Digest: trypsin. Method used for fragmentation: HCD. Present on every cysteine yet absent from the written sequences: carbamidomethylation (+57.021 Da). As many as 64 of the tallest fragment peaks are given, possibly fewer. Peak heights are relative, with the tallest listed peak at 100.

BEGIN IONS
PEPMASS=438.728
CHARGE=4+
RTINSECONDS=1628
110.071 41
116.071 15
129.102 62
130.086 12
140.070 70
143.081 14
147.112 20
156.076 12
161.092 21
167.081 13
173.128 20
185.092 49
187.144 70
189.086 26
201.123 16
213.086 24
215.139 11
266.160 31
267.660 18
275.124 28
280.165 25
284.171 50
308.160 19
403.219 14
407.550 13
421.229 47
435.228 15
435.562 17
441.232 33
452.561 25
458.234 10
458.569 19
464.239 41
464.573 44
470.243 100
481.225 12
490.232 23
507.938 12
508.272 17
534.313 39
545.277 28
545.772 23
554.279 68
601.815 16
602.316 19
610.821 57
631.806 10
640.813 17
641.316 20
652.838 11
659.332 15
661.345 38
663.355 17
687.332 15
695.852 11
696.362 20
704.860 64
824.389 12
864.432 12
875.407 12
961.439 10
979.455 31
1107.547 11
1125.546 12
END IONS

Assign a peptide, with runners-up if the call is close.
ETLSTIKDNSEIHHK (confident)

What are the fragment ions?
147.112 y1
284.171 y2
421.229 y3
534.313 y4
267.660 y4 2+
663.355 y5
864.432 y7
979.455 y8
490.232 y8 2+
1107.547 y9
554.279 y9 2+
610.821 y10 2+
407.550 y10 3+
661.345 y11 2+
441.232 y11 3+
704.860 y12 2+
470.243 y12 3+
507.938 y13 3+
545.277 b10 2+
129.102 y1-H2O
130.086 y1-NH3
266.160 y2-H2O
403.219 y3-H2O
961.439 y8-H2O
481.225 y8-H2O 2+
601.815 y10-H2O 2+
652.838 y11-NH3 2+
695.852 y12-H2O 2+
213.086 b2-H2O
161.092 int. ST-CO
173.128 int. LS-CO
187.144 int. TL-CO
189.086 int. ST
201.123 int. LS
215.139 int. TL
275.124 int. HH
110.071 Imm-H
508.272 y13 3+ isotope
602.316 y10-H2O 2+ isotope

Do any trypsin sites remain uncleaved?
missed=1; after K7.

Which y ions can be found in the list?
y1, y2, y3, y4, y5, y7, y8, y9, y10, y11, y12 and y13.

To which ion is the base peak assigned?
m/z 470.243 is assigned as y12 3+, that is, the last 12 residues (STIKDNSEIHHK), charge 3+.